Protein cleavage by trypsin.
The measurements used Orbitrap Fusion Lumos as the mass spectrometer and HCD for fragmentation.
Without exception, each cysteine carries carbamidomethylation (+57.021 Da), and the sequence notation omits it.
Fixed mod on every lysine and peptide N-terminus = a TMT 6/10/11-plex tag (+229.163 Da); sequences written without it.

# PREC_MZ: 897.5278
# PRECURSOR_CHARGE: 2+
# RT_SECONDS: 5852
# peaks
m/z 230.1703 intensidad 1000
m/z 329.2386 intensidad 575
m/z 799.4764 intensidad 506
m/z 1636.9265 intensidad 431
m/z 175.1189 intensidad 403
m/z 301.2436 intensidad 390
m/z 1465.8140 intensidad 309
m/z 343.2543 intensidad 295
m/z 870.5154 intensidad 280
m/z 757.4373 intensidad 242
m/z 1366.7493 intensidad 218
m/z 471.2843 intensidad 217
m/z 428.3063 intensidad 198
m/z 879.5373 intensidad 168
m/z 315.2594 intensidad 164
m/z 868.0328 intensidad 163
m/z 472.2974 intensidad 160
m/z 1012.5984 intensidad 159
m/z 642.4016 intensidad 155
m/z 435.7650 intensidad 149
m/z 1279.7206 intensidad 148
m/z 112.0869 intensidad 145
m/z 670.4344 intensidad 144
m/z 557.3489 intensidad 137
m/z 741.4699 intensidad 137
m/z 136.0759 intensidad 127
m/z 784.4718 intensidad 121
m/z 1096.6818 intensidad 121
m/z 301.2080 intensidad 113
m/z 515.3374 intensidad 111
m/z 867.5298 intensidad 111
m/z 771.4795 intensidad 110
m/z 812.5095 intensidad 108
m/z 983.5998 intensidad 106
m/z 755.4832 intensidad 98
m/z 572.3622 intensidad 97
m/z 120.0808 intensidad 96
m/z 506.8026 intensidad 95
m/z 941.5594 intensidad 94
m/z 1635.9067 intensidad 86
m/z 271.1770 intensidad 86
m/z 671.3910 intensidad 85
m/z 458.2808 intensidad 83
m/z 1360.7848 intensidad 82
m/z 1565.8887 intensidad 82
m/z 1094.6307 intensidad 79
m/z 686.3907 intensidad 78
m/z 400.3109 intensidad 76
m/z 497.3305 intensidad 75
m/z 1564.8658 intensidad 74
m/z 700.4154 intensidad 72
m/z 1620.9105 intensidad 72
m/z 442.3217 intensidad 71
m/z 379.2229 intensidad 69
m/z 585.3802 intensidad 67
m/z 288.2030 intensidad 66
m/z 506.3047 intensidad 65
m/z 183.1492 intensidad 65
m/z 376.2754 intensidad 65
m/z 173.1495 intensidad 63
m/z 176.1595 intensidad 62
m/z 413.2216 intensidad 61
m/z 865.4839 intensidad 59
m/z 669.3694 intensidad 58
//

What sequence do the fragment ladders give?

At charge 2+, a precursor m/z of 897.5278 gives a neutral mass of 1793.041 Da.

y ladder as read from the C-terminus, with water plus a proton (19.018) as the base:
y1 175.1189: +156.1011 = R
y2 288.2030: +113.0841 = L/I
y4 506.3047: +218.1017 = a gap that could be A + F
y5 669.3694: +163.0647 = Y
y? 1094.6307: +425.2613 = an open gap
y? 1279.7206: +185.0899 = a gap that could be A + N, or G + Q
y? 1366.7493: +87.0287 = S
y? 1465.8140: +99.0647 = V
Going from the last y ion to the whole peptide (MH+): 328.23 = V with the terminal +229.16

Take a proton (1.007) as the start and read the b series from the N-terminus:
b1 329.2386: +328.2313 = V with the terminal +229.16
b2 428.3063: +99.0677 = V
b3 515.3374: +87.0311 = S
b4 572.3622: +57.0248 = G
b5 700.4154: +128.0532 = Q
b6 757.4373: +57.0219 = G
b7 870.5154: +113.0781 = L/I
b8 941.5594: +71.0440 = A
b9 1012.5984: +71.0390 = A

Across the two ladders, b 1012.5984 to the complement of y 669.3694: 113.09 = L/I

Putting the steps together: VVSGQGLAALY[gap 218.1017]LR. This is not a full sequence. L = Leu or Ile.

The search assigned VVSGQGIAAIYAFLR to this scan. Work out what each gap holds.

AF weighs 218.106, for the gap of 218.1017.
The whole peptide comes to 1793.040 Da, against 1793.041 measured.

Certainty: secure
Assignments: 112.0869 -> immonium R-NH3, 120.0808 -> immonium F, 136.0759 -> immonium Y, 175.1189 -> y1, 230.1703 -> intact tag, 271.1770 -> y2-NH3, 288.2030 -> y2, 301.2436 -> a1, 329.2386 -> b1, 400.3109 -> a2, 428.3063 -> b2, 497.3305 -> b3-H2O, 506.3047 -> y4, 515.3374 -> b3, 572.3622 -> b4, 669.3694 -> y5, 700.4154 -> b5, 757.4373 -> b6, 870.5154 -> b7, 941.5594 -> b8, 1012.5984 -> b9, 1094.6307 -> y10, 1279.7206 -> y12, 1366.7493 -> y13, 1465.8140 -> y14